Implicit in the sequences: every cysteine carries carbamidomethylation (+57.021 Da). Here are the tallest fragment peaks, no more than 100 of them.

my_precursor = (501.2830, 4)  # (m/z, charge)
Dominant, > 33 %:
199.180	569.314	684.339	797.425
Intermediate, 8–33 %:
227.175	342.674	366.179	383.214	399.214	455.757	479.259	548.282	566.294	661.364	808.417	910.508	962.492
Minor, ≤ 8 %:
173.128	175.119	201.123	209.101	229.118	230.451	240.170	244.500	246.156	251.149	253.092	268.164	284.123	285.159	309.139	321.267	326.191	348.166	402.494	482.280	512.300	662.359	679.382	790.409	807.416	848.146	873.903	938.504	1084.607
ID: IDHLSIEK[Carbamyl]LLIDSVHAR - firm
Modifications: carbamylation on K8 | Molecular formula: C88H148N26O27 | Bond coverage: 15 of 16 | From protein: Mediator of RNA polymerase II transcription subunit 14 (MED14, O60244) | Neutral mass: 2001.103 Da | Residues the ladder does not order: I1-D2
Fragment assignments: y1 at 175.119; internal LL-CO at 199.180; a2 at 201.123; internal HA at 209.101; internal LL at 227.175; b2 at 229.118; y2 at 246.156; internal HL at 251.149; internal DH at 253.092; y5++ at 285.159; y6++ at 342.674; b3-H2O at 348.166; b3 at 366.179; y3 at 383.214; y7++ at 399.214; y8++ at 455.757; b4 at 479.259; y4 at 482.280; y9++ at 512.300; b5-H2O at 548.282; b5 at 566.294; y5 at 569.314; b6-H2O at 661.364; b6 at 679.382; y6 at 684.339; b7-H2O at 790.409; y7 at 797.425; b7 at 808.417; y8 at 910.508; b8-NH3 at 962.492

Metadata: Species: Homo sapiens. Sample details: strain: LoVo. The enzyme used for digestion was trypsin. The fragments were produced by HCD.